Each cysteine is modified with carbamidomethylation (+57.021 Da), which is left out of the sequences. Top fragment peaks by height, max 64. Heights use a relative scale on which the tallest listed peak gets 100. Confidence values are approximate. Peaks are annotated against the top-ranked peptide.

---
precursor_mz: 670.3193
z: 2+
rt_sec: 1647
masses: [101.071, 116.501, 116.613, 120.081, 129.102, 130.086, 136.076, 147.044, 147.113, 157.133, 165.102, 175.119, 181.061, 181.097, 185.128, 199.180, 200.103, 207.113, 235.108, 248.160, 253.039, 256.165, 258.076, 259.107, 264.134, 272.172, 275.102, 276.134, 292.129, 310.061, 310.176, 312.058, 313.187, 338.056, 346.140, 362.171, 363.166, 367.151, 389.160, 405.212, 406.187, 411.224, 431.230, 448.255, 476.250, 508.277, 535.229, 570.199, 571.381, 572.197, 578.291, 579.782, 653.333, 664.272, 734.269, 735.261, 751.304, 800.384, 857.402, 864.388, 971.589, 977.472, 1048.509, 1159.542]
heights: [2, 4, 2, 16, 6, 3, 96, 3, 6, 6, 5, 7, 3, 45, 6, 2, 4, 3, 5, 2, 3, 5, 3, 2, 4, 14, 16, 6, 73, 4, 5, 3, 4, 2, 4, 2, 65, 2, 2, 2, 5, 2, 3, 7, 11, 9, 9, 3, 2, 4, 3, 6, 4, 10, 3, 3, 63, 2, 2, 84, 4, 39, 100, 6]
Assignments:
101.071 imm Q
136.076 imm Y
157.133 internal AI-CO
175.119 y1
185.128 internal AI
200.103 internal QA
264.134 a2
275.102 b2-NH3
292.129 b2
313.187 internal QAI
346.140 b3-NH3
363.166 b3
367.151 y6-H2O++
389.160 y3-NH3
406.187 y3
448.255 a4
476.250 b4
535.229 y4
579.782 y10-H2O++
664.272 y5
751.304 y6
864.388 y7
977.472 y8
1048.509 y9
1159.542 y10-NH3
Best match: YQAIISEECAR, probability 99%
Calculated monoisotopic mass: 1338.6238 Da; Error: +0.2 ppm; Bonds covered: 8 of 10; Protein's organism: Streptomyces albidoflavus

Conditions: Digestion of the proteins employed trypsin. MS/MS on Orbitrap Exploris 480, fragmentation by HCD.